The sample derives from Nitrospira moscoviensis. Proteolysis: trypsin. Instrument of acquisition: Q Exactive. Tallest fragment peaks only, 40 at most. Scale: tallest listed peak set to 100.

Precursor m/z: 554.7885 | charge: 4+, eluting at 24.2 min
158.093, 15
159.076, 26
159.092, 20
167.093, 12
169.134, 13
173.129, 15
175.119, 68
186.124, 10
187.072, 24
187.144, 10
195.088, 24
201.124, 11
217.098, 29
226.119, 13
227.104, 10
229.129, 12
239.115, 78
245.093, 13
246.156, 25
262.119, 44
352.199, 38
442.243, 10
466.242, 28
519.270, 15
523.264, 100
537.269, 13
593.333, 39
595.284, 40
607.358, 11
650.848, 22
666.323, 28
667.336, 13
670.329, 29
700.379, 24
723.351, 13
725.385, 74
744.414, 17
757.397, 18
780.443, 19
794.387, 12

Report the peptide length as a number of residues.
Residues: 20.

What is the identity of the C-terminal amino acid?
Arginine, i.e. R.

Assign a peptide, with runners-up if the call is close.
THLQDATPVRLGQEFGGYAR, probability 99%

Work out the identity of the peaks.
- y1 +R, 175.119
- y2 +A, 246.156
- y4 +GY, 466.242
- y5 +G, 523.264
- y6 +F, 670.329
- y13^2, 725.385
- b2 +TH, 239.115
- b3 +L, 352.199
- b5 +QD, 595.284
- b6 +A, 666.323
- y1-17, 158.093
- y2-17, 229.129
- b13-18^2, 700.379
- DA-28 internal, 159.076
- DA internal, 187.072
- FGG internal, 262.119

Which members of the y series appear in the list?
y1, y2, y4, y5, y6 and y13.